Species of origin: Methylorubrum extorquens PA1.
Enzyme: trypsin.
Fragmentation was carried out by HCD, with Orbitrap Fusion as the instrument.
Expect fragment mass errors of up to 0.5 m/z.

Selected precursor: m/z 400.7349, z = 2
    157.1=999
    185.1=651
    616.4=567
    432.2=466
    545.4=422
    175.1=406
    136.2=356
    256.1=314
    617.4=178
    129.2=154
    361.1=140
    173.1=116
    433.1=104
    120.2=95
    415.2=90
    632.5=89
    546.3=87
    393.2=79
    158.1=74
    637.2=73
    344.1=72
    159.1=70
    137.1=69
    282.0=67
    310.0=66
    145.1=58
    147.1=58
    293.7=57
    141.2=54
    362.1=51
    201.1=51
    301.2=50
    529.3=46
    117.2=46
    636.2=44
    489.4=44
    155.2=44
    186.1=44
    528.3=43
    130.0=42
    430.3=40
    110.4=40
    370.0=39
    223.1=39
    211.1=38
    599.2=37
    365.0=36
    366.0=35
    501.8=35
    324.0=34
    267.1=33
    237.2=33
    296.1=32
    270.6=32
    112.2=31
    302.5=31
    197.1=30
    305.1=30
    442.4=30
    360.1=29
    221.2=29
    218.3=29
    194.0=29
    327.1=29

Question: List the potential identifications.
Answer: ALALAGER [99%]

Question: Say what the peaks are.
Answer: 175.1 -> y1, 361.1 -> y3, 432.2 -> y4, 545.4 -> y5, 616.4 -> y6, 185.1 -> b2, 256.1 -> b3, 344.1 -> y3-NH3, 415.2 -> y4-NH3, 528.3 -> y5-NH3, 157.1 -> a2, 433.1 -> y4 13C, 546.3 -> y5 13C, 617.4 -> y6 13C

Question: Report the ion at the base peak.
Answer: The m/z 157.1 peak is a2, meaning the first 2 residues (AL), charge 1+, minus CO.

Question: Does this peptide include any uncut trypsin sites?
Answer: Missed cleavages: none.

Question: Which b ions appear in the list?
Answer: b2 and b3.